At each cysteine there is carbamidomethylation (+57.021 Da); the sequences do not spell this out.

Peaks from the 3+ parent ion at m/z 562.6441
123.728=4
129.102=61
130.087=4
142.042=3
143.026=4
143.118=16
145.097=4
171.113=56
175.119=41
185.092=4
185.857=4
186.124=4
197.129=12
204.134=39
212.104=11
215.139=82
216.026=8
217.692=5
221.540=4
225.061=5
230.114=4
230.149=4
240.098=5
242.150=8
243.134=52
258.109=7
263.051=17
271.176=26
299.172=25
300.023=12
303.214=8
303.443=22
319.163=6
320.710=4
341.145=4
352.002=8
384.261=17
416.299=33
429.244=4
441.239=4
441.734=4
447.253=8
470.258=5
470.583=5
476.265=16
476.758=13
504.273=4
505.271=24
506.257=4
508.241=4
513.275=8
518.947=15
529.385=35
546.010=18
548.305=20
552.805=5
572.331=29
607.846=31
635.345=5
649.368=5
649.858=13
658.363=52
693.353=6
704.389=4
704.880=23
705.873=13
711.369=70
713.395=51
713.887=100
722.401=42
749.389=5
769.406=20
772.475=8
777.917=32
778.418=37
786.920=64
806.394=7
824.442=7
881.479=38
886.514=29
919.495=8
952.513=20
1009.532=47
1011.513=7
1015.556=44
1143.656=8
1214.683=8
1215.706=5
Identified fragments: y1 = 175.12; y2 = 303.21; y3 = 416.30; y4 = 529.39; y6 = 772.48; y7 = 886.51; y8 = 1015.56; y9 = 1143.66; y9^2 = 572.33; y10 = 1214.68; y10^2 = 607.85; y11^2 = 658.36; y12^2 = 722.40; y13^2 = 786.92; b2 = 243.13; y5-18^2 = 320.71; y11-18^2 = 649.37; y11-17^2 = 649.86; y12-18^2 = 713.40; y12-17^2 = 713.89; y13-18^2 = 777.92; y13-17^2 = 778.42; a2 = 215.14; internal QT-18 = 212.10; internal QT = 230.11; internal EQ-18 = 240.10; internal EQ = 258.11; internal QTAK = 429.24
Peptide: IEQTAKENNELLKR
Estimated confidence: 99%
Calculated mass: 1684.9108 Da | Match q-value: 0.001 | Taxon: Drosophila virilis | Residues whose order the peaks leave open: N9-E10

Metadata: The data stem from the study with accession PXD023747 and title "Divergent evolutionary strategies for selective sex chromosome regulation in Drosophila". This one is from Drosophila virilis. Experimental condition: treatment: FLAG-only control pull-down; extract: anti-FLAG affinity purification, on-bead tryptic digest. The digesting enzyme was trypsin. Data were collected with HCD fragmentation on Q Exactive HF.